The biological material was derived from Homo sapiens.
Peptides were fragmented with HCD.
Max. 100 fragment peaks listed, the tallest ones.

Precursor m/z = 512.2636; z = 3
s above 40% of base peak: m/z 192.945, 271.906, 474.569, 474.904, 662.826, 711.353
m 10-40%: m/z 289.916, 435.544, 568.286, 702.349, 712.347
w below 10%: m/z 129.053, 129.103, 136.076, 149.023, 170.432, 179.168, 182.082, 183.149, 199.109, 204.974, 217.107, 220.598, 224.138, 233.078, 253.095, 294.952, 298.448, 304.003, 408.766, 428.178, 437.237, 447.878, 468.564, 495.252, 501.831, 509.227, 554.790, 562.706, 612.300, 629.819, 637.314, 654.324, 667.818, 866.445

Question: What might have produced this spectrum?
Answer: LPTDNQTKKPETY
Posterior probability: 0.99

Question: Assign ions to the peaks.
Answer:
mz,ion
136.08,immonium Y
182.08,y1+
183.15,a2+
428.18,internal-PTDN
474.57,y12+++
474.90,y12+++ M+1
509.23,y4+
554.79,y9++
612.30,y10++
637.31,y5+
662.83,y11++
702.35,y12-H2O++
711.35,y12++